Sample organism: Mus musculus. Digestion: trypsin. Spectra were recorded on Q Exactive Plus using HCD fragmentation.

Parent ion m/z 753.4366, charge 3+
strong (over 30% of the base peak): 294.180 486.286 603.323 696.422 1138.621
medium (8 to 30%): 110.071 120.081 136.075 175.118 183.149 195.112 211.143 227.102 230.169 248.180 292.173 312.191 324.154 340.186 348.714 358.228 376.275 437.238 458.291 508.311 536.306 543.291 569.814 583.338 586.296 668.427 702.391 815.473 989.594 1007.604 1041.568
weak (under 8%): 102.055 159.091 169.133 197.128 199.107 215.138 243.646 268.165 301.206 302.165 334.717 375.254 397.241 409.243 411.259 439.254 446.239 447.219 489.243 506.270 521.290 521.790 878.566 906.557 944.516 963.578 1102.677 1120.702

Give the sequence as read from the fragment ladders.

Precursor m/z 753.4366 at 3+ works out to 2257.288 Da neutral mass.

Start at 19.018 (water plus a proton) and follow the y series from the C-terminus:
y1 175.118: +156.100 = R
y? 506.270: +331.152 = a stretch that the mass alone does not identify
y? 603.323: +97.053 = P
y? 702.391: +99.068 = V
y? 815.473: +113.082 = L/I
y? 944.516: +129.043 = E
y? 1041.568: +97.052 = P
y? 1138.621: +97.053 = P
MH+ minus the last y ion: 1119.67 = a stretch that the mass alone does not identify

b series, N-terminal residue first, counted from a proton (1.007):
b1 301.206: +300.199 = A with the terminal +229.16
b2 358.228: +57.022 = G
b3 486.286: +128.058 = Q
b4 583.338: +97.052 = P
b5 696.422: +113.084 = L/I
b7 906.557: +210.135 = a gap that may be L/I + P (this step gives no order)
b8 1007.604: +101.047 = T

Between the cleavages of b 1007.604 and y 1138.621, by the precursor mass: 113.08 = L/I

Combined: (tmt)-AGQPL[210.135]TLPPELVP[331.152]R. These steps give only the mass of each gap. Leu and Ile weigh the same, so both are written L.

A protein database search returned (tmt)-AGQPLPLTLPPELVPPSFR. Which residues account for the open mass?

- PL: calculated 210.137, observed 210.135
- PSF: calculated 331.153, observed 331.152
Peptide mass: 2257.304 Da (calculated).

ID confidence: 99%
Identified fragments:
102.055: E immonium
120.081: F immonium
169.133: int(VP-CO)
175.118: y1+
183.149: int(PL-CO)
195.112: int(PP)
197.128: int(VP)
199.107: int(PE-CO)
211.143: int(PL)
215.138: int(LT)
227.102: int(PE)
230.169: tag ion
294.180: int(VPP)
301.206: b1+
302.165: y5++
312.191: int(PLT)
324.154: int(PPE)
340.186: int(PEL)
358.228: b2+
409.243: int(TLPP)
437.238: int(LPPE)
439.254: int(PELV)
458.291: a3+
486.286: b3+
489.243: y4-NH3+
506.270: y4+
521.290: y9++
521.790: y9++ 13C
536.306: int(PPELV)
569.814: y10++
583.338: b4+
586.296: y5-NH3+
603.323: y5+
668.427: a5+
696.422: b5+
702.391: y6+
815.473: y7+
878.566: a7+
906.557: b7+
944.516: y8+
989.594: b8-H2O+
1007.604: b8+
1041.568: y9+
1102.677: b9-H2O+
1138.621: y10+